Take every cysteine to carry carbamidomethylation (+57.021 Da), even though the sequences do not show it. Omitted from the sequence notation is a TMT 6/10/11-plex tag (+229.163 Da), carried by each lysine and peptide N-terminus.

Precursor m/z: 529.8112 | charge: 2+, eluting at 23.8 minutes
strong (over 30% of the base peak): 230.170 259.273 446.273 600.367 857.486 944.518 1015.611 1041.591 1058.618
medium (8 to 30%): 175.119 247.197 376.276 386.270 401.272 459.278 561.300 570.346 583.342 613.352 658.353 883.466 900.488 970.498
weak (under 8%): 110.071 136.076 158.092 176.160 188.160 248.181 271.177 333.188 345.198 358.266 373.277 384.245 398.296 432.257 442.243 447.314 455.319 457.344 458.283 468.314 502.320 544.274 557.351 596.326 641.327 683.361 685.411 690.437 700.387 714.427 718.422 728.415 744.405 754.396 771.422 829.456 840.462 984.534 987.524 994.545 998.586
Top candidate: DIVQQAR [fairly confident, 90%]
Elemental formula: C42[13C]4H80N13[15N]O14
Mass error: -0.4 ppm
Matched intensity: 16%
Bond coverage: 5 of 6
Taxon: Bacillus subtilis
Precursor neutral mass: 1057.608 Da
Order taken from the database: Q5-A6
Peaks accounted for: y1 at 175.119, y6 at 714.427, b1 at 345.198, b2 at 458.283, b3 at 557.351, b4 at 685.411, y1-17 at 158.092, precursor at 1058.618, cleaved tag at 230.170

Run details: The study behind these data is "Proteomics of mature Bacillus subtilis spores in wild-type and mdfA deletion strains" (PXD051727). The sample was taken from Bacillus subtilis PY79. Sample details: strain: PY79; material: mature spores; extract: high pH reversed-phase peptide fraction; fraction: 2. The digesting enzyme was trypsin. The instrument used was Orbitrap Fusion.